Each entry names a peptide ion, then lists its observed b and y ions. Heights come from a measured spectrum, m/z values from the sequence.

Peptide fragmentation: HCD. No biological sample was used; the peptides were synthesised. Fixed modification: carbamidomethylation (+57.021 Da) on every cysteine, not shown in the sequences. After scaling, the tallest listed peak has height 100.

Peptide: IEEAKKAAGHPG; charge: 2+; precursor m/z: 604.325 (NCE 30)
173.092 (100) y2
243.134 (19) b2
372.177 (11) b3
418.741 (9) y9++
483.262 (20) y10++
509.247 (12) y6
518.283 (47) b10++
547.783 (17) y11++
637.342 (16) y7
765.437 (8) y8
836.474 (9) y9
965.516 (9) y10
1035.558 (51) b10

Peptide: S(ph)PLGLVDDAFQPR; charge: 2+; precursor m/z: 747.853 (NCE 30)
265.058 (3) b2
272.172 (17) y2
378.142 (33) b3
400.230 (6) y3
435.164 (9) b4
547.299 (8) y4
618.336 (16) y5
664.354 (11) y12++
733.363 (16) y6
848.390 (52) y7
947.458 (65) y8
1060.542 (18) y9
1117.564 (100) y10
1230.648 (8) y11

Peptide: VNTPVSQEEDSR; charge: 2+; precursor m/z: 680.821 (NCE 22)
175.119 (1) y1
214.119 (40) b2
262.151 (15) y2
315.166 (51) b3
377.178 (4) y3
412.219 (2) b4
506.221 (5) y4
511.287 (8) b5
523.741 (79) y9++
574.265 (69) y10++
598.320 (2) b6
631.286 (7) y11++
635.263 (9) y5
726.378 (2) b7
763.322 (7) y6
850.354 (29) y7
949.422 (7) y8
984.463 (1) b9
1046.475 (100) y9
1099.490 (4) b10
1147.523 (23) y10

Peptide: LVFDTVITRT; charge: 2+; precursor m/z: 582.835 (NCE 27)
213.160 (47) b2
276.167 (4) y2
360.228 (3) b3
377.214 (9) y3
475.255 (3) b4
476.759 (5) y8++
490.298 (24) y4
523.306 (1) b9++
576.303 (4) b5
589.367 (14) y5
675.371 (2) b6
690.414 (22) y6
805.441 (25) y7
952.510 (100) y8
1051.578 (5) y9

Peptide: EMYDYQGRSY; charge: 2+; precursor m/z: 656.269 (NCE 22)
182.081 (35) y1
261.090 (39) b2
269.113 (27) y2
424.154 (9) b3
425.214 (11) y3
482.236 (100) y4
526.228 (17) y8++
539.181 (7) b4
610.294 (60) y5
773.358 (40) y6
888.385 (33) y7
1051.448 (31) y8

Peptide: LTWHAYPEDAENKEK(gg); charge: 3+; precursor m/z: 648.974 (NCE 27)
215.139 (12) b2
261.156 (17) y1
386.692 (5) b6++
390.198 (7) y2
416.712 (4) y6++
435.219 (11) b7++
474.225 (4) y7++
499.740 (9) b8++
518.293 (22) y3
538.277 (10) b4
557.254 (27) b9++
587.273 (42) y9++
592.772 (11) b10++
609.314 (33) b5
632.336 (56) y4
761.379 (44) y5
772.378 (100) b6
832.416 (20) y6
842.884 (10) b14++
865.892 (10) y13++
916.416 (20) y14++
947.443 (31) y7
998.473 (15) b8
1076.485 (10) y8
1113.500 (24) b9
1173.538 (6) y9
1184.537 (10) b10

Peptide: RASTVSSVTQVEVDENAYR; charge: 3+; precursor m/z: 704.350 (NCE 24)
175.119 (10) y1
338.182 (14) y2
345.182 (2) b7++
394.717 (14) b8++
409.219 (7) y3
416.225 (3) b4
433.704 (4) y7++
445.241 (38) b9++
498.225 (2) y8++
509.270 (22) b10++
515.294 (14) b5
523.262 (14) y4
547.759 (7) y9++
558.804 (40) b11++
602.326 (10) b6
611.789 (5) y10++
623.325 (19) b12++
652.305 (18) y5
662.312 (8) y11++
672.859 (4) b13++
689.358 (22) b7
767.332 (63) y6
788.426 (63) b8
866.400 (60) y7
887.434 (7) b17++
889.474 (22) b9
995.443 (100) y8
1017.532 (47) b10
1094.511 (40) y9
1116.601 (11) b11
1222.570 (11) y10
1245.643 (9) b12
1323.618 (7) y11
1344.712 (1) b13

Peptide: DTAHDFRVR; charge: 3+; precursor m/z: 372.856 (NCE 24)
175.119 (4) y1
217.082 (7) b2
274.187 (2) y2
289.182 (100) y4++
346.696 (8) y5++
415.225 (34) y6++
425.178 (4) b4
450.744 (78) y7++
501.267 (7) y8++
540.205 (17) b5
577.357 (2) y4
692.384 (2) y5

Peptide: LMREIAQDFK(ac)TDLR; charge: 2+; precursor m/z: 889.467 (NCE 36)
175.119 (26) y1
245.132 (2) b2
288.203 (100) y2
401.233 (4) b3
530.276 (3) b4
821.452 (26) y6
842.455 (4) b7
936.479 (9) y7
957.482 (44) b8
1064.537 (3) y8
1104.551 (3) b9
1135.574 (16) y9
1248.658 (4) y10
1274.656 (4) b10
1377.701 (3) y11
1490.731 (41) b12

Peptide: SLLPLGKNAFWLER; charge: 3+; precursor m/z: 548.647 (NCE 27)
175.119 (2) y1
201.123 (34) b2
304.162 (2) y2
314.207 (8) b3
417.246 (6) y3
560.799 (8) y9++
603.325 (11) y4
617.341 (8) y10++
665.867 (100) y11++
722.409 (19) y12++
750.393 (4) y5
821.430 (2) y6
894.541 (2) b9
935.473 (6) y7
1120.590 (4) y9

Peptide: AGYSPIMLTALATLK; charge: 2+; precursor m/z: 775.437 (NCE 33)
129.066 (5) b2
147.113 (7) y1
260.197 (6) y2
292.129 (39) b3
361.245 (14) y3
379.161 (28) b4
432.282 (18) y4
476.214 (6) b5
545.366 (14) y5
586.360 (42) y11++
589.298 (5) b6
616.403 (19) y6
629.876 (8) y12++
717.451 (49) y7
720.339 (3) b7
830.535 (49) y8
833.423 (1) b8
961.575 (83) y9
1074.659 (23) y10
1171.712 (100) y11
1258.744 (18) y12

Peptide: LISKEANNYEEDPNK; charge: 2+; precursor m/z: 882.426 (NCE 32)
147.113 (5) y1
227.175 (15) b2
261.156 (10) y2
314.207 (7) b3
358.208 (100) y3
442.302 (4) b4
473.235 (16) y4
571.345 (16) b5
602.278 (10) y5
642.382 (10) b6
725.826 (14) y12++
731.321 (12) y6
756.425 (5) b7
769.342 (43) y13++
825.884 (9) y14++
870.468 (3) b8
894.384 (10) y7
1008.427 (10) y8
1033.531 (3) b9
1122.470 (15) y9
1162.574 (3) b10
1193.507 (27) y10
1291.616 (3) b11
1322.550 (25) y11
1406.643 (19) b12
1450.645 (3) y12
1537.677 (11) y13

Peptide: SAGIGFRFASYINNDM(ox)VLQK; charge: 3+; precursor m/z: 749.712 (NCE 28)
147.113 (18) y1
159.076 (26) b2
216.098 (39) b3
275.171 (20) y2
329.182 (15) b4
388.255 (22) y3
487.324 (12) y4
489.240 (11) y8++
497.759 (3) b10++
545.782 (6) y9++
579.291 (14) b11++
627.313 (3) y10++
634.359 (17) y5
670.829 (2) y11++
689.373 (6) b7
692.854 (3) b13++
706.348 (2) y12++
749.386 (100) y6
807.389 (6) b15++
836.441 (8) b8
857.933 (3) y14++
863.429 (40) y7
880.907 (3) b16++
907.478 (18) b9
931.467 (11) y15++
959.978 (69) y16++
977.472 (99) y8
994.510 (39) b10
1016.520 (8) y17++
1045.030 (36) y18++
1090.556 (19) y9
1157.574 (83) b11
1270.658 (19) b12